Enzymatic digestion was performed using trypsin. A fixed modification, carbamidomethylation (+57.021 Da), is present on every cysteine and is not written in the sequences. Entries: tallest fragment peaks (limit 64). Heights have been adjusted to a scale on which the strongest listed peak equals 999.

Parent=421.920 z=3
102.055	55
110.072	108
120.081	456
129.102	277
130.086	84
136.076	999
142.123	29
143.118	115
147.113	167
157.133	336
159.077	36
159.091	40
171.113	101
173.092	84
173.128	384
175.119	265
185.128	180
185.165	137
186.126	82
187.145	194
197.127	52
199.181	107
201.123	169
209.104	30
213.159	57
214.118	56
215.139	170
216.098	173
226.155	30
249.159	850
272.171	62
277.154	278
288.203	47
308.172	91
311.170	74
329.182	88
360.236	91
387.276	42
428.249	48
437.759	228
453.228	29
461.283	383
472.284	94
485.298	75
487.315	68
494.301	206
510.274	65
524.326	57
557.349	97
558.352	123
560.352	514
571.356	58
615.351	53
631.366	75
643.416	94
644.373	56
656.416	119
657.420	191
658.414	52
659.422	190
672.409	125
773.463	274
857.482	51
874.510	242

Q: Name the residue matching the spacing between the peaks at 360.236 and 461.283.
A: The separation is 101.047, consistent with threonine (T) at residue mass 101.048.

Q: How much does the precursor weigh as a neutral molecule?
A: By the relation M = (m/z − 1.00728) × 3, M is 1262.738 Da.

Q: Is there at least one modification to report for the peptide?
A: No modification to report.

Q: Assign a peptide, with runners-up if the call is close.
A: LYLTNVVTGKR
Confidence in the match: firm

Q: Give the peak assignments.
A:
136.076 → Imm-Y
159.077 → int TG
173.128 → int VT-CO
175.119 → y1
186.126 → int GK
187.145 → int LT-CO
197.127 → int LT-H2O
201.123 → int VT
214.118 → int NV
215.139 → int LT
216.098 → int TN
249.159 → a2
277.154 → b2
311.170 → int LTN-H2O
329.182 → int LTN
360.236 → y3
428.249 → int LTNV
437.759 → y8++
461.283 → y4
485.298 → y9-H2O++
494.301 → y9++
560.352 → y5
659.422 → y6
773.463 → y7
857.482 → y8-NH3
874.510 → y8

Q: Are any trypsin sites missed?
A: 1, after K10.